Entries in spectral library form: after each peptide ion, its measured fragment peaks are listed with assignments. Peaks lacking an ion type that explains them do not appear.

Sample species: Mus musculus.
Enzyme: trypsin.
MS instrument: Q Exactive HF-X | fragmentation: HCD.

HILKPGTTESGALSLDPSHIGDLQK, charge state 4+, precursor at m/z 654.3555
201.123 231 internal LS
223.155 958 a2
251.150 812 b2
346.223 197 b3-H2O
364.234 212 b3
388.256 289 y3
405.726 360 y7++
497.770 999 y9++
560.304 606 y5
587.815 286 b12-H2O++
596.819 659 b12++
607.282 234 internal PSHIGD
673.392 447 y6
687.872 278 b14-H2O++
696.880 293 b14++
708.359 196 y21+++
810.447 281 y7
810.933 482 b16++
811.435 551 b16++ isotope
897.474 259 y8
994.532 953 y9
1062.031 230 y21++
1109.559 302 y10
Estimated confidence: 0.90